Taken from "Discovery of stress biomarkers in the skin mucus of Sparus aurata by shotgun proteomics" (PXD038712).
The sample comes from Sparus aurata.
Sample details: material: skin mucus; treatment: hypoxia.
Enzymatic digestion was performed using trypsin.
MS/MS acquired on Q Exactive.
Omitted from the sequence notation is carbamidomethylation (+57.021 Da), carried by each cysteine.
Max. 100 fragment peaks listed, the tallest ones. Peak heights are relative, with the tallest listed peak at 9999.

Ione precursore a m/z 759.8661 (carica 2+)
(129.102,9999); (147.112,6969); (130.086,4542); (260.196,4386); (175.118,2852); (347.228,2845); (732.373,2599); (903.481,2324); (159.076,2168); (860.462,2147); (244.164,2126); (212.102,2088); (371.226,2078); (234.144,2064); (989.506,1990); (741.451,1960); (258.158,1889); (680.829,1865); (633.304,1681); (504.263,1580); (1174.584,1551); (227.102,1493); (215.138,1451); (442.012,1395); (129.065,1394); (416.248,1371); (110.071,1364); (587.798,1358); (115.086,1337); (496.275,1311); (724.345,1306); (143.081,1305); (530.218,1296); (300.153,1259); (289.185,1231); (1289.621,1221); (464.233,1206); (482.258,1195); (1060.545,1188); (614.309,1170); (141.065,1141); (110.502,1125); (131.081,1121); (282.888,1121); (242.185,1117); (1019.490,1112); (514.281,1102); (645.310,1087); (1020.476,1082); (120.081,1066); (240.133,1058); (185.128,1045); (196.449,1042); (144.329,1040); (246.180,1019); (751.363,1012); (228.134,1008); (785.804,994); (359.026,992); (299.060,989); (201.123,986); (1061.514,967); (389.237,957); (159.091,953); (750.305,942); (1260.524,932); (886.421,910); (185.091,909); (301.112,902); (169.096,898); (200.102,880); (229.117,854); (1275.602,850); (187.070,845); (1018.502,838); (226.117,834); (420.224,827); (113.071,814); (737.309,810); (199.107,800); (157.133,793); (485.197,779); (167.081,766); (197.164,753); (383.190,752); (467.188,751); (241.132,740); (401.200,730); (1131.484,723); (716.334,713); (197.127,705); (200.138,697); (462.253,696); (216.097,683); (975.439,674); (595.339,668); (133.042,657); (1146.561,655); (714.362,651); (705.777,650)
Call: ASADNAEKVEDELK (confidence 99%)
PTMs: none; Molecular formula: C62H103N17O27; Calculated monoisotopic mass: 1517.7209 Da; Precursor error: -2.2 ppm; From protein: Leucine-rich repeat flightless-interacting protein 2 (LRRFIP2, A0A671XM37); Position in protein: 694-707; Species: Sparus aurata
Marked peaks: y_1 147.112; y_2 260.196; y_3 389.237; y_4 504.263; y_5 633.304; y_6 732.373; y_7 860.462; y_8 989.506; y_9 1060.545; y_10 1174.584; y_10 2+ 587.798; y_11 1289.621; y_11 2+ 645.310; y_12 2+ 680.829; y_13 2+ 724.345; b_2 159.076; b_6 530.218; b_9 886.421; y_1-H2O 129.102; y_1-NH3 130.086; y_2-H2O 242.185; y_3-H2O 371.226; y_6-H2O 714.362; b_2-H2O 141.065; b_3-H2O 212.102; a_2 131.081; int ADN 301.112